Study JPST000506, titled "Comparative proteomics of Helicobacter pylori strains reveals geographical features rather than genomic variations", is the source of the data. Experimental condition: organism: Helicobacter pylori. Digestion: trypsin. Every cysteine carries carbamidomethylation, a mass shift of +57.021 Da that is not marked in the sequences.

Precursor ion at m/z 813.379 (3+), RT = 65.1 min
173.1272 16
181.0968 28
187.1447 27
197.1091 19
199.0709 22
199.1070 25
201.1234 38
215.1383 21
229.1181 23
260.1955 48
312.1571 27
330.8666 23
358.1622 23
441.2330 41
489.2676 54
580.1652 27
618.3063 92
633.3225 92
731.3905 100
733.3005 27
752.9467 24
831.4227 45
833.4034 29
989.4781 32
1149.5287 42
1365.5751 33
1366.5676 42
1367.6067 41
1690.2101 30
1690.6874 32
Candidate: FKDEIPTLESECEEIENDLK - probable
Modifications: only the fixed ones
Explained intensity: 71%
Cleavages seen: 8 of 19
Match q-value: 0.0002
Protein match: DNA 3'-5' helicase (A0A6F8EMZ7)
Residues whose order the peaks leave open: F1-I5, P6-T7, L8-E9, S10-C12, N17-D18, L19-K20
Annotated peaks:
181.10  PT-H2O internal
187.14  TL-CO internal
199.11  PT internal
201.12  DL-CO internal
215.14  TL internal
229.12  DL internal
260.20  y_2
358.16  DEI internal
441.23  EIPT internal
489.27  y_4
618.31  y_5
633.32  b_5
731.39  y_6
831.42  b_7
989.48  y_8
1365.58  y_11
1366.57  y_11 13C
1690.69  b_14-NH3